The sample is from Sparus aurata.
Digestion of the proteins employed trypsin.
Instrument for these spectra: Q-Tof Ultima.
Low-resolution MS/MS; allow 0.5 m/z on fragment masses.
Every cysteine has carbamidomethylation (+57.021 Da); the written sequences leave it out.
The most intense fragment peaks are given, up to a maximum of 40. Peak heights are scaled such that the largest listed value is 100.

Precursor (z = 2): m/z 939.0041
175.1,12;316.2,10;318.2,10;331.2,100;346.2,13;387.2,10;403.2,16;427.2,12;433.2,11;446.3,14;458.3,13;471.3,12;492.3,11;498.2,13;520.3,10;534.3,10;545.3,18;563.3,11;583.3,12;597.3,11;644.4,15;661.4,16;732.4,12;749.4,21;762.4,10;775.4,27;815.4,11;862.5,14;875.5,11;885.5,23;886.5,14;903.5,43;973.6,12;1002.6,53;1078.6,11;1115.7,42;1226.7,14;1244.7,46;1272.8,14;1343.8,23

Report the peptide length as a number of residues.
The peptide is 17 residues long.

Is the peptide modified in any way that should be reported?
No, there is none to report.

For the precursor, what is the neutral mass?
Neutral mass = 2 × (m/z − 1.00728) = 1875.994 Da.

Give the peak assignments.
- y1 +R, 175.1
- y3 +GV, 331.2
- y4 +D, 446.3
- y5 +V, 545.3
- y6 +V, 644.4
- y7 +M, 775.4
- y8 +Q, 903.5
- y9 +V, 1002.6
- y10 +L, 1115.7
- y11 +E, 1244.7
- y12 +V, 1343.8
- b3 +LGF, 318.2
- b5 +SE, 534.3
- b7 +VE, 762.4
- b8 +L, 875.5
- y8-H2O, 885.5
- y11-H2O, 1226.7
- b4-H2O, 387.2

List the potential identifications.
LGFSEVELVQMVVDGVR (99%)

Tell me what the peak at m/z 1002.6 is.
The signal at m/z 1002.6 corresponds to y9, namely the last 9 residues (VQMVVDGVR), charge 1+.

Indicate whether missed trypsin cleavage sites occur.
Count: 0.

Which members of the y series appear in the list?
y1, y3, y4, y5, y6, y7, y8, y9, y10, y11 and y12.

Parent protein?
creatine kinase (CKB, A0A671XBF3), residues 348 to 364.